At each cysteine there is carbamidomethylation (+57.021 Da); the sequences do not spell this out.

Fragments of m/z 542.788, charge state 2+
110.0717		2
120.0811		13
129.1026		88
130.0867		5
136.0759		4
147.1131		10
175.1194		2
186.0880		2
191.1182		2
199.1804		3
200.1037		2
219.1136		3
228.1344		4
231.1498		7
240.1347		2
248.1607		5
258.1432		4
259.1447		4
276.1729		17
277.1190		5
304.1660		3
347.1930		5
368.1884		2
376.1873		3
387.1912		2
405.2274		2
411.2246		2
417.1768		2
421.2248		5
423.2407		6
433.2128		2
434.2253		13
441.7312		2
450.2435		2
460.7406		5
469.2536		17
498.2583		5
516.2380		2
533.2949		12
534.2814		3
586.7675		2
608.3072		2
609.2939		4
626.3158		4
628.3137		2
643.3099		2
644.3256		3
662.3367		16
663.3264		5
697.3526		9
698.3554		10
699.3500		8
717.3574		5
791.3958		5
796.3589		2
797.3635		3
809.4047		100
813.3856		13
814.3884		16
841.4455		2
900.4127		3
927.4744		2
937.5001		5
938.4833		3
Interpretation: FKFEVSAEK - confident
Modifications: none | Calculated mass: 1083.5601 Da | Bond coverage: 7 of 8 | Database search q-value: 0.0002 | Taxon: Vibrio cholerae | Observed mass: 1083.561 Da
Peak labels:
* 120.0811 = F immonium
* 129.1026 = y1-H2O
* 130.0867 = y1-NH3
* 147.1131 = y1
* 258.1432 = y2-H2O
* 259.1447 = b2-NH3
* 276.1729 = b2
* 277.1190 = internal FE
* 347.1930 = y3
* 376.1873 = internal FEV
* 387.1912 = internal EVSA
* 405.2274 = b3-H2O
* 423.2407 = b3
* 434.2253 = y4
* 460.7406 = y8-NH3 2+
* 469.2536 = y8 2+
* 533.2949 = y5
* 644.3256 = y6-H2O
* 662.3367 = y6
* 937.5001 = y8
Apparently also in the isolation window: ANERIDNIAQSYTK, 3+, precursor 541.61. Ions: b2 186.0880, y2 248.1607, y3 411.2246, y4 498.2583, y5 626.3158, y6 697.3526, b7 813.3856

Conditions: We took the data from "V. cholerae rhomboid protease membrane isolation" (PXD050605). Sample organism: Vibrio cholerae O1 biovar El Tor str. N16961. The sample: strain: N16961; material: membrane fraction; fraction: gel band 10. The protease here was trypsin. Spectra from Orbitrap Fusion Lumos.